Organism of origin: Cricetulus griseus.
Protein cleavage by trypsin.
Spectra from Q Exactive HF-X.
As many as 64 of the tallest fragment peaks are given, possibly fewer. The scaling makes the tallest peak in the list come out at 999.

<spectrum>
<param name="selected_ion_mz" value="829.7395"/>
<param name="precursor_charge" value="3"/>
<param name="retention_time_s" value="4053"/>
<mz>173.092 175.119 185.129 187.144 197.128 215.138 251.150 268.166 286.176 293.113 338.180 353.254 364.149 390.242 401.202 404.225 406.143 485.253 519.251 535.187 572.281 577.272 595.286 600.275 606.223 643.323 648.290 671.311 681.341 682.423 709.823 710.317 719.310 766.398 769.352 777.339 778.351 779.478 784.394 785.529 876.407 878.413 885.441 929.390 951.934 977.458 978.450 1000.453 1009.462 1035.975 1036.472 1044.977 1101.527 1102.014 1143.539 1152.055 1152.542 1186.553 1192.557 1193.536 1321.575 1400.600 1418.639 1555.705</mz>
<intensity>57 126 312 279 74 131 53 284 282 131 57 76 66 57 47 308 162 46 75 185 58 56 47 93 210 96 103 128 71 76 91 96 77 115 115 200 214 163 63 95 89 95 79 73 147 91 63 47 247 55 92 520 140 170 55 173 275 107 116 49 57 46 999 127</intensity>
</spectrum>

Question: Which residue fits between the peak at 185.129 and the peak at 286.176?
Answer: The spacing of 101.047 matches threonine (T), whose residue mass is 101.048.

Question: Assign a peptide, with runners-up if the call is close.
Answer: LATLADFSLHPESQTVEEN[Deamidated]GTAR 99%

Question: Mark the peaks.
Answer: {"173.092": "int AT", "175.119": "y_1", "185.129": "b_2", "187.144": "int TL-CO", "197.128": "int TL-H2O", "215.138": "int TL", "251.150": "int LH", "268.166": "b_3-H2O", "286.176": "b_3", "338.180": "int SLH", "401.202": "int TLAD", "404.225": "y_4", "485.253": "int FSLH", "519.251": "y_5", "648.290": "y_6", "709.823": "y_13 2+", "769.352": "y_14-H2O 2+", "777.339": "y_7", "778.351": "y_14 2+", "876.407": "y_8", "878.413": "y_16 2+", "951.934": "y_17 2+", "977.458": "y_9", "1000.453": "y_18-H2O 2+", "1009.462": "y_18 2+", "1035.975": "y_19-H2O 2+", "1036.472": "y_19-NH3 2+", "1044.977": "y_19 2+", "1101.527": "y_20 2+", "1143.539": "y_21-NH3 2+", "1152.055": "y_21 2+", "1192.557": "y_11", "1321.575": "y_12", "1418.639": "y_13", "1555.705": "y_14"}

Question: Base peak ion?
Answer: m/z 1418.639 is due to y_13, that is, the last 13 residues (PESQTVEENGTAR), charge 1+.

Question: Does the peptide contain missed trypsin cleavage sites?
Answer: No missed cleavages.

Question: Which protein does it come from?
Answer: Immunoglobulin superfamily, DCC subclass, member 4 (Igdcc4, A0A8C2LKN5), residues 138 to 160.